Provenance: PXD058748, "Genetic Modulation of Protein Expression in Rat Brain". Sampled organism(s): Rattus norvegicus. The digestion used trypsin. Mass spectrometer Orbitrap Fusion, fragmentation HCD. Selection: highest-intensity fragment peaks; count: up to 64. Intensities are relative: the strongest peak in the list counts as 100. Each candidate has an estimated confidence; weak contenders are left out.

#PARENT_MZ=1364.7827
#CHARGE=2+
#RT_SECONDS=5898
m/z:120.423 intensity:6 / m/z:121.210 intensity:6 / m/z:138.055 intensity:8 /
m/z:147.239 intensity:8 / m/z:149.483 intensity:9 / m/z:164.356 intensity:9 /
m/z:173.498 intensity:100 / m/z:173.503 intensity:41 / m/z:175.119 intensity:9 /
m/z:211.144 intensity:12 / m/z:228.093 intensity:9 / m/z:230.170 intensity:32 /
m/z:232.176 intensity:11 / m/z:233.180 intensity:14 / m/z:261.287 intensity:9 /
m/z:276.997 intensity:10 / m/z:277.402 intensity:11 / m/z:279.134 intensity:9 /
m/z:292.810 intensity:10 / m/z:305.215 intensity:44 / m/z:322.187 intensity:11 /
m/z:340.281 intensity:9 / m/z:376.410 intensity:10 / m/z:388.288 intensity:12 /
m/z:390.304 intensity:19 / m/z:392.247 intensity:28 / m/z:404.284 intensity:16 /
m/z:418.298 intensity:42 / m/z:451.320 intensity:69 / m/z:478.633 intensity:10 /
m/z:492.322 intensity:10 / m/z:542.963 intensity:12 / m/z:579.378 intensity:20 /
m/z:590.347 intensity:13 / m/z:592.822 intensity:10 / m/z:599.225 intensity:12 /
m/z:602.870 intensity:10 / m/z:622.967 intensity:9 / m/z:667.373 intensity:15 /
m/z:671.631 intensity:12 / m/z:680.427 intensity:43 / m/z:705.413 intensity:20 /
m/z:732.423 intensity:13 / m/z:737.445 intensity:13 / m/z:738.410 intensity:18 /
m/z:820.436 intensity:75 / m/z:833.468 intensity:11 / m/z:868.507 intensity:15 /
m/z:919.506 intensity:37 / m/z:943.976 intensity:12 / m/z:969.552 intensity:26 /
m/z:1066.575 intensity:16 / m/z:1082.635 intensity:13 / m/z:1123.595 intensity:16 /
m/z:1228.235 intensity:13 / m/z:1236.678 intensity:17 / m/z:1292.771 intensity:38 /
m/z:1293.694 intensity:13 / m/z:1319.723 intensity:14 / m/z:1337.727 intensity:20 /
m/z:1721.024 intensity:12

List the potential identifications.
(tmtpro)-LTGEDVFGITVPLITSTTGAK(tmtpro) - near certain, 99%

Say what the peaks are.
b5 820.44 | y1 451.32 | whole tag 305.22 | y4 680.43 | b1 418.30 | y10 1292.77 | b6 919.51 | y7 969.55 | b4 705.41 | b10 1337.73 | y3 579.38 | a1 390.30 | b9 1236.68 | b8 1123.60 | b7 1066.58 | y6 868.51 | b10-18 1319.72 | y8 1082.64 | PL internal 211.14